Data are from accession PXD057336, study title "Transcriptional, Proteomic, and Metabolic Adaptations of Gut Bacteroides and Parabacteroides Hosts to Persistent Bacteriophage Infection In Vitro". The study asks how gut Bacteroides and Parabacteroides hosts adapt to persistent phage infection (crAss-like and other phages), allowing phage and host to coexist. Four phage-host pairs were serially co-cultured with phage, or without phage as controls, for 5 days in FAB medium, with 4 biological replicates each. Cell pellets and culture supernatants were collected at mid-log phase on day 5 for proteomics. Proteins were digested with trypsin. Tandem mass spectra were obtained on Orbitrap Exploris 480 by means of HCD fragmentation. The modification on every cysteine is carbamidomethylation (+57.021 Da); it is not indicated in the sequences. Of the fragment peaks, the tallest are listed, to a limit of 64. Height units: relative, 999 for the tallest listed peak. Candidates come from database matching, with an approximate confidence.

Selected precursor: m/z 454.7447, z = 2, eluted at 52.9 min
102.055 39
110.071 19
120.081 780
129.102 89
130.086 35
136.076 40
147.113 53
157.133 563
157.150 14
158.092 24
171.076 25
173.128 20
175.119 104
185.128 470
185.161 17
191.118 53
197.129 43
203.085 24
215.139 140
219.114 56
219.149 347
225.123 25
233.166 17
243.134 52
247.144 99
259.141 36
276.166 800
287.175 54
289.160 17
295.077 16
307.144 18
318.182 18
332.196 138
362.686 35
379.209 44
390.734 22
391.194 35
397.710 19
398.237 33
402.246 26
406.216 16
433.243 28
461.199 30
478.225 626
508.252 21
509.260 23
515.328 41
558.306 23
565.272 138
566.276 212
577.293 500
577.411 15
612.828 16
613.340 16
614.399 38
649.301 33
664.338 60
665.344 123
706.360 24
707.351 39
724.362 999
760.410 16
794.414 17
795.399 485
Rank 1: LAFVSDTR
Certainty: 0.99
Alternatives: nothing close
PTMs: none | Formula: C40H65N11O13 | Precursor error: -1.6 ppm | Cleavages seen: 7 of 7 | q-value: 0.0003 | Measured neutral mass: 907.475 Da
What each peak is: 120.081 = F immonium; 157.133 = a2; 158.092 = y1-NH3; 175.119 = y1; 185.128 = b2; 191.118 = internal AF-CO; 219.114 = internal AF; 219.149 = internal FV-CO; 247.144 = internal FV; 259.141 = y2-NH3; 276.166 = y2; 318.182 = internal AFV; 332.196 = b3; 362.686 = y6²⁺; 391.194 = y3; 461.199 = y4-NH3; 478.225 = y4; 577.293 = y5; 724.362 = y6; 795.399 = y7